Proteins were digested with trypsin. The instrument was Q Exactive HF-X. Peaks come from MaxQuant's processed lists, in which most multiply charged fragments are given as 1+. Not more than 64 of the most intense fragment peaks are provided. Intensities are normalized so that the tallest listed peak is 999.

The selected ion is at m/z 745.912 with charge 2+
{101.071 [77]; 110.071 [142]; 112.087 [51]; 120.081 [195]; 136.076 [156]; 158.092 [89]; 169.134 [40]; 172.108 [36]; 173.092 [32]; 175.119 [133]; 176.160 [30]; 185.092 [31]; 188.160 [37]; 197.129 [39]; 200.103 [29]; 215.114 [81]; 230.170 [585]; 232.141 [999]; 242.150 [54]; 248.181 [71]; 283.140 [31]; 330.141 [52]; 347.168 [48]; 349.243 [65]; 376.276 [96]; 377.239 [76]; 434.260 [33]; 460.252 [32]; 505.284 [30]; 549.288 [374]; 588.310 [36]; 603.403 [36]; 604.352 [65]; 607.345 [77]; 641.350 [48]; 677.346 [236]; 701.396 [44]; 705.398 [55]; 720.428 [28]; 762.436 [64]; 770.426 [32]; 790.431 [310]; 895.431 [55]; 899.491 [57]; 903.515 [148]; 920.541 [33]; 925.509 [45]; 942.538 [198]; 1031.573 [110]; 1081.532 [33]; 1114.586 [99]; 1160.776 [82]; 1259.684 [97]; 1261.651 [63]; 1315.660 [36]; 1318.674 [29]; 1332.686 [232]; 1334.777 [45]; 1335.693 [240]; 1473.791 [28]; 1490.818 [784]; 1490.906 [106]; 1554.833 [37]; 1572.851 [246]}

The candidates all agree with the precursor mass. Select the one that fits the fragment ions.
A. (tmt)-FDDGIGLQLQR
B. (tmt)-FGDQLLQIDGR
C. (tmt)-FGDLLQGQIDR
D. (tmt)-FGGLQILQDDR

Answer: B
The number of matched b and y ions is 3 for A, 16 for B, 8 for C and 4 for D.

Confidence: 0.99
Ions assigned:
101.071  Q immonium
112.087  R-NH3 immonium
120.081  F immonium
158.092  y1-NH3
175.119  y1
215.114  y2-NH3
230.170  whole tag
232.141  y2
242.150  internal-QL
330.141  y3-NH3
347.168  y3
349.243  a1
377.239  b1
434.260  b2
460.252  y4
549.288  b3
588.310  y5
677.346  b4
701.396  y6
762.436  a5
790.431  b5
903.515  b6
925.509  y8-NH3
942.538  y8
1031.573  b7
1114.586  y10
1259.684  b9
1490.818  p